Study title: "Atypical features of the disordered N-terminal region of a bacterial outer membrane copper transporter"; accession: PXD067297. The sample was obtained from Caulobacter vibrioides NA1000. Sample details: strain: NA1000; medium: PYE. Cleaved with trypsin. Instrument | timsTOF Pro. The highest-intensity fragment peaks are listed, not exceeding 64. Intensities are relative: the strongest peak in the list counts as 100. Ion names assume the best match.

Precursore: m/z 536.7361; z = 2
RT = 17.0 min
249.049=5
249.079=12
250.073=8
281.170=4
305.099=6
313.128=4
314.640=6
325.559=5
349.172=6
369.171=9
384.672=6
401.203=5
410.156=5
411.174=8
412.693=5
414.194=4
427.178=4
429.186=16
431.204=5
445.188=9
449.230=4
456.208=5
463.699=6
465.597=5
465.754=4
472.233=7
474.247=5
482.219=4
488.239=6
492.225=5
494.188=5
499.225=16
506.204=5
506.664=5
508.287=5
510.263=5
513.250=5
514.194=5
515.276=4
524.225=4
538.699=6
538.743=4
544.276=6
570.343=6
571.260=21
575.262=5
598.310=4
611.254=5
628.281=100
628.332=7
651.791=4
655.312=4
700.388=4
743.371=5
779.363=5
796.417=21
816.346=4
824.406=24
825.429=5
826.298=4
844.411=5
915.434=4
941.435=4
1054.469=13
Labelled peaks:
445.188  y4
429.186  b3 +HYQ
571.260  b5 +AA
628.281  b6 +G
314.640  b6++
824.406  b8 +PV
427.178  y4-H2O
411.174  b3-H2O
482.219  b4-H2O
611.254  b6-NH3
Hits: {"HYQAAGPVDD": 0.55}
Observed mass: 1071.458 Da